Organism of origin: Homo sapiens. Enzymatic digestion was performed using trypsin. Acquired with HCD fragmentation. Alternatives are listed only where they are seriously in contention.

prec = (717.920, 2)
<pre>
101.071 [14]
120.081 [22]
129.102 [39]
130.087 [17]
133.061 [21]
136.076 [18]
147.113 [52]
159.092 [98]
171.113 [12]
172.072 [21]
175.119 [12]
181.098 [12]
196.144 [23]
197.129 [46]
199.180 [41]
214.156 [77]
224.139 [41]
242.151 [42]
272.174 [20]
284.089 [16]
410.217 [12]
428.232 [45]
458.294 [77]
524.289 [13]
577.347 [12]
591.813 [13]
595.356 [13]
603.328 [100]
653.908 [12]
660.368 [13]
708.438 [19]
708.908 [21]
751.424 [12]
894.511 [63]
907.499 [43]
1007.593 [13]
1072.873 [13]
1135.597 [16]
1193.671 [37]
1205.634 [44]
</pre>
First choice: QLWIWLHPTLK (prob. 99%)
PTMs: none
Monoisotopic mass: 1433.8183 Da
Cleavages seen: 7 of 10
From protein: Ribonucleases P/MRP protein subunit POP1 (POP1, Q99575)
Organism: Homo sapiens
Labelled peaks: 147.113 [y1] | 458.294 [y4] | 595.356 [y5] | 708.438 [y6] | 894.511 [y7] | 1007.593 [y8] | 1193.671 [y9] | 242.151 [b2] | 428.232 [b3] | 129.102 [y1-H2O] | 130.087 [y1-NH3] | 577.347 [y5-H2O] | 224.139 [b2-H2O] | 410.217 [b3-H2O] | 524.289 [b4-NH3] | 101.071 [a1] | 214.156 [a2] | 708.908 [parent-H2O++] | 159.092 [imm(W)]